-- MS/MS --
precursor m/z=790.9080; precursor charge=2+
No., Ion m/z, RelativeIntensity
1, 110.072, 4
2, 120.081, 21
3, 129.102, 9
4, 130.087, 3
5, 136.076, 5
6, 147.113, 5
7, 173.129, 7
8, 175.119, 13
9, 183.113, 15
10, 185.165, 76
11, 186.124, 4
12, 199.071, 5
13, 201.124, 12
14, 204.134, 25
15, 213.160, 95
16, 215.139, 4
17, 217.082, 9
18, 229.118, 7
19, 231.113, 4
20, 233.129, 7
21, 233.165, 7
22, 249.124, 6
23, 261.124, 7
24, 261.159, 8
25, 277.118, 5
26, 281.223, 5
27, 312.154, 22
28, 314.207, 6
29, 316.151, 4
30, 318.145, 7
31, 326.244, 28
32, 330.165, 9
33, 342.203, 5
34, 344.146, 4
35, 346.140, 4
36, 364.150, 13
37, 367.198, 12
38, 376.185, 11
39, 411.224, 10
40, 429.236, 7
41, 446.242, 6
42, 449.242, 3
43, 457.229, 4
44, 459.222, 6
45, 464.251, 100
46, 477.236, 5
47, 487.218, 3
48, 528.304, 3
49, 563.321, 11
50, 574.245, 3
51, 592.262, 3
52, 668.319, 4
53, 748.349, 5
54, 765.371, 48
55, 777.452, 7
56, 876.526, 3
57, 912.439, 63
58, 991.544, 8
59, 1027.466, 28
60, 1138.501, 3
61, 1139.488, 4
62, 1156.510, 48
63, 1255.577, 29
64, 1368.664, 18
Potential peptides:
  LVLVEDFPNTFMR [very strong, 99%]
Mods: none
Formula: C73H113N17O20S
Monoisotopic mass: 1579.8069 Da
Share of listed intensity explained: 57%
Backbone bonds with an ion: 8 of 12
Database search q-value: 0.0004
Observed mass: 1579.801 Da
Fragment matches:
120.081: Imm-F
175.119: y1
185.165: a2
201.124: internal VE-CO
213.160: b2
229.118: internal VE
231.113: internal TF-H2O
249.124: internal TF
326.244: b3
342.203: internal LVE
344.146: internal VED
457.229: internal LVED
668.319: y5
748.349: y6-NH3
765.371: y6
912.439: y7
1027.466: y8
1138.501: y9-H2O
1139.488: y9-NH3
1156.510: y9
1255.577: y10
1368.664: y11

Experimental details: Species in the dataset: Spodoptera frugiperda and Trichoplusia ni. The sample: strain: Sf21; material: cells; extract: tryptic peptides, high pH reversed-phase prefractionated; method: MaxQuant Andromeda peak list, HCD FTMS. The sample was digested using trypsin. The peak lists were processed by MaxQuant, which moves fragments of known charge to their 1+ m/z.